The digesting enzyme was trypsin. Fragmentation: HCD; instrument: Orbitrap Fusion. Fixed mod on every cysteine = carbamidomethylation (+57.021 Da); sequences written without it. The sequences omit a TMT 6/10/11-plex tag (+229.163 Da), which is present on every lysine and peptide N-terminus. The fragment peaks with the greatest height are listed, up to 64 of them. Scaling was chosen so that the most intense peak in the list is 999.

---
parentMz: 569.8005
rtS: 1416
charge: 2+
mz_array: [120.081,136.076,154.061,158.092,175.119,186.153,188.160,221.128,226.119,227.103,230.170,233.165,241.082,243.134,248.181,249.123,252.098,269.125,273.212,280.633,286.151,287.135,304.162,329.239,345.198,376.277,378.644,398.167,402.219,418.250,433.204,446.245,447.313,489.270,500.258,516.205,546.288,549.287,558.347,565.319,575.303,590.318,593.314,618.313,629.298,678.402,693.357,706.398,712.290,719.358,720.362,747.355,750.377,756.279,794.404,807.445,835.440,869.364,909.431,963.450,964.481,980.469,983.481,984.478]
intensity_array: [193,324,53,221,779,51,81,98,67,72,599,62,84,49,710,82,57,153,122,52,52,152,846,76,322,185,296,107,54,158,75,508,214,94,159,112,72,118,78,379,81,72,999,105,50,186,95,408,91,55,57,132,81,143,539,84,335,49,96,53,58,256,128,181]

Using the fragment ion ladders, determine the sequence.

Converting the precursor at m/z 569.8005 (2+) to neutral mass gives 1137.586 Da.

y series | from C-terminus | start H2O + H+ (19.018):
y1 175.119: +156.101 = R
y2 304.162: +129.043 = E
y3 433.204: +129.042 = E
y4 546.288: +113.084 = L/I
y5 693.357: +147.069 = F
y6 794.404: +101.047 = T
Last y -> MH+ (whole peptide): 344.19 = D with the terminal +229.16

With a proton (1.007) as the starting point, the b ladder from the N-terminus reads:
b1 345.198: +344.191 = D with the terminal +229.16
b2 446.245: +101.047 = T
b3 593.314: +147.069 = F
b4 706.398: +113.084 = L/I
b5 835.440: +129.042 = E
b6 964.481: +129.041 = E
From the last b ion up to MH+ less water: 156.10 = R

Result: DTFIEER, 1137.587 Da (calculated). The steps do not tell L from I, so the letters chosen there are not shown by the ladders.

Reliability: firm
Explained peaks:
m/z 120.081: imm. F
m/z 158.092: y_1-NH3
m/z 175.119: y_1
m/z 221.128: internal-TF-CO
m/z 230.170: cleaved tag
m/z 243.134: internal-IE
m/z 249.123: internal-TF
m/z 286.151: y_2-H2O
m/z 287.135: y_2-NH3
m/z 304.162: y_2
m/z 345.198: b_1
m/z 418.250: a_2
m/z 433.204: y_3
m/z 446.245: b_2
m/z 546.288: y_4
m/z 565.319: a_3
m/z 575.303: b_3-H2O
m/z 593.314: b_3
m/z 678.402: a_4
m/z 693.357: y_5
m/z 706.398: b_4
m/z 794.404: y_6
m/z 807.445: a_5
m/z 835.440: b_5
m/z 964.481: b_6